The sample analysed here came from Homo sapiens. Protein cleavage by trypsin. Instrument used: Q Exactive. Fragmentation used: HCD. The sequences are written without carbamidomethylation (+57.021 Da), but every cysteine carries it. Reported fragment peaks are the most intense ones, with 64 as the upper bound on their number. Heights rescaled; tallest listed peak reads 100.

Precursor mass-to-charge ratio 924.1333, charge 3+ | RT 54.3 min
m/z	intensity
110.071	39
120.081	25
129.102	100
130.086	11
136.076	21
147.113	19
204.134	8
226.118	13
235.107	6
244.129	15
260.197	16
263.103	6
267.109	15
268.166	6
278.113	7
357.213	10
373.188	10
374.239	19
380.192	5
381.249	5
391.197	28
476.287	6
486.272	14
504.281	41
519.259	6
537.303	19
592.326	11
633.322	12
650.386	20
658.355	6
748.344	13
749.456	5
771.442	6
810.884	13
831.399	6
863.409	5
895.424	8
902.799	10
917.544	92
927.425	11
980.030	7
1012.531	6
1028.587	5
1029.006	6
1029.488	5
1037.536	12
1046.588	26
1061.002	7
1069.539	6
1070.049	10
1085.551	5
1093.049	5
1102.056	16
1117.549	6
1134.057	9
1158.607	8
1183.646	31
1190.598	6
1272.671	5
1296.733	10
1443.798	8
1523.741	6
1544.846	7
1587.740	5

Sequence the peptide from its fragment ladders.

The precursor, m/z 924.1333 with charge state 3+, has neutral mass 2769.378 Da.

y series from the C-terminal end, starting value H2O + H+ (19.018):
y1 147.113: +128.095 = K
y2 260.197: +113.084 = L/I
y3 374.239: +114.042 = N
y4 537.303: +163.064 = Y
y5 650.386: +113.083 = L/I
y6 749.456: +99.070 = V
y8 917.544: +168.088 = a gap consistent with A + P
y9 1046.588: +129.044 = E
y10 1183.646: +137.058 = H
y11 1296.733: +113.087 = L/I
y12 1443.798: +147.065 = F
y13 1544.846: +101.048 = T
Delta mass, final y ion to intact peptide (MH+): 1225.54 = a gap that this step does not resolve

b-ion series, N-terminus onward, starting at 1.007 (a proton):
b2 263.103: +262.096 = a gap consistent with D + F, or M + M
b3 391.197: +128.094 = K
b4 504.281: +113.084 = L/I
b5 633.322: +129.041 = E
b6 748.344: +115.022 = D
b ion 1587.740: +839.396 = a gap that this step does not resolve

Between the cleavages of b 748.344 and y 1544.846, by the precursor mass: 478.20 = a gap that this step does not resolve

Sequence with mass gaps: [262.096 Da]KLED[478.20 Da]TFLHE[168.088 Da]VLYNLK. I and L are not distinguished.

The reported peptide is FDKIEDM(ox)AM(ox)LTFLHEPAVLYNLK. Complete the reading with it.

FD accounts for the 262.096 gap (calc. 262.095).
M(ox)AM(ox)L accounts for the 478.20 gap (calc. 478.192).
PA accounts for the 168.088 gap (calc. 168.090).
Total: 2769.376 Da calculated, 2769.378 Da from the precursor.

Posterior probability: 99%
Peak identities: 110.071 = imm H | 120.081 = imm F | 129.102 = y1-H2O | 130.086 = y1-NH3 | 136.076 = imm Y | 147.113 = y1 | 235.107 = a2 | 244.129 = b4-NH3++ | 260.197 = y2 | 263.103 = b2 | 267.109 = internal-HE | 268.166 = internal-PAV | 278.113 = internal-YN | 357.213 = y3-NH3 | 373.188 = b3-H2O | 374.239 = y3 | 380.192 = internal-LHE | 381.249 = internal-PAVL | 391.197 = b3 | 476.287 = a4 | 486.272 = b4-H2O | 504.281 = b4 | 537.303 = y4 | 592.326 = y10++ | 633.322 = b5 | 650.386 = y5 | 658.355 = internal-PAVLYN | 748.344 = b6 | 749.456 = y6 | 902.799 = prec-CH4SO+++ | 917.544 = y8 | 927.425 = b15++ | 1037.536 = y18-CH4SO++ | 1046.588 = y9 | 1061.002 = b18++ | 1069.539 = y18++ | 1070.049 = y18++ isotope | 1102.056 = y19-CH4SO++ | 1117.549 = b19++ | 1134.057 = y19++ | 1158.607 = y20-CH4SO++ | 1183.646 = y10 | 1190.598 = y20++ | 1296.733 = y11 | 1443.798 = y12 | 1523.741 = b13-CH4SO | 1544.846 = y13 | 1587.740 = b13